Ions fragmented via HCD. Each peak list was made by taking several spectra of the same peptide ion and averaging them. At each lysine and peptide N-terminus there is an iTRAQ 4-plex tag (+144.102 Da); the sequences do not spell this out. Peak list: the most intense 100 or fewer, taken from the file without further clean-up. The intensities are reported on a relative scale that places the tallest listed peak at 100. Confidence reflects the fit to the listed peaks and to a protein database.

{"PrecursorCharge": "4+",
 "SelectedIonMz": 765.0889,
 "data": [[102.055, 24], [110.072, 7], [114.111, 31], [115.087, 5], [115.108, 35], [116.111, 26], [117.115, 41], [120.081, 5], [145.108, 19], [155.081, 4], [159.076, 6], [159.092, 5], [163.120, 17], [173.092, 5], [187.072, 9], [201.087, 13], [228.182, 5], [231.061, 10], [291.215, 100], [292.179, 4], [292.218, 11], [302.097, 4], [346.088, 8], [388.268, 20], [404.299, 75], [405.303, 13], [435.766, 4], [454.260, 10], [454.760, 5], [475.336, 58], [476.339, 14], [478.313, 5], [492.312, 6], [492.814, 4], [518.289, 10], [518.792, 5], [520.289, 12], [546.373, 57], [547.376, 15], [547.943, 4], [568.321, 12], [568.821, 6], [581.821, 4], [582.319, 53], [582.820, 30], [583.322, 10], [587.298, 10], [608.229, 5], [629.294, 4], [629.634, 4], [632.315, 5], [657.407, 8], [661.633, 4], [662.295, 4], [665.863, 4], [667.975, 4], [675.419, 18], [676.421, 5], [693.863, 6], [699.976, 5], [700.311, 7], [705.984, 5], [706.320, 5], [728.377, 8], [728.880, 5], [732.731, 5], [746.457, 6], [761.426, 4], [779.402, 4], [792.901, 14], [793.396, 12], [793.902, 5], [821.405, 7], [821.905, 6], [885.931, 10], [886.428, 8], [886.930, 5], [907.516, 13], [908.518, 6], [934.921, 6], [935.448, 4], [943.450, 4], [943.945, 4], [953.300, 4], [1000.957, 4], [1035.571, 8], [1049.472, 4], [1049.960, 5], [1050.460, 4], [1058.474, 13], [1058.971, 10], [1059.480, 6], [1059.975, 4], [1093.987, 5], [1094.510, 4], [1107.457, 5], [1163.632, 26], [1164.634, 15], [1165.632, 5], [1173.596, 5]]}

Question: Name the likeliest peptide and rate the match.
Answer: FIDKDQQPS[+79.9663]GS[+79.9663]EGEDDDAEAALK 0.99

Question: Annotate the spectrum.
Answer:
| m/z | ion |
|---|---|
| 102.06 | imm E |
| 114.11 | tag reporter |
| 115.11 | tag reporter |
| 116.11 | tag reporter |
| 117.12 | tag reporter |
| 120.08 | imm F |
| 145.11 | whole tag |
| 159.08 | internal EG-28 |
| 173.09 | internal AE-28 |
| 187.07 | internal EG |
| 201.09 | internal AE |
| 231.06 | internal DD |
| 291.22 | y1 |
| 292.18 | b1 |
| 292.22 | y1 iso1 |
| 302.10 | internal GED |
| 346.09 | internal DDD |
| 404.30 | y2 |
| 405.30 | y2 iso1 |
| 454.26 | b5^2 |
| 454.76 | b5^2 iso1 |
| 475.34 | y3 |
| 476.34 | y3 iso1 |
| 518.29 | b6^2 |
| 518.79 | b6^2 iso1 |
| 520.29 | b3 |
| 546.37 | y4 |
| 547.38 | y4 iso1 |
| 582.32 | b7^2 |
| 582.82 | b7^2 iso1 |
| 583.32 | b7^2 iso2 |
| 657.41 | y5-18 |
| 675.42 | y5 |
| 676.42 | y5 iso1 |
| 693.86 | b10-98^2 |
| 746.46 | y6 |
| 907.52 | b5 |
| 908.52 | b5 iso1 |
| 934.92 | b14-98^2 |
| 1035.57 | b6 |
| 1107.46 | b17-98^2 |
| 1163.63 | b7 |
| 1164.63 | b7 iso1 |
| 1165.63 | b7 iso2 |

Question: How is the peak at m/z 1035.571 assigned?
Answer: Ion: b6. m/z: 1035.571. Corresponds to the first 6 residues (FIDKDQ), charge 1+.

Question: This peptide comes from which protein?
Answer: THUMP domain-containing protein 1 (Thumpd1, Q99J36), residues 78 to 100.

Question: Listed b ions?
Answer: b1, b3, b5, b6 and b7.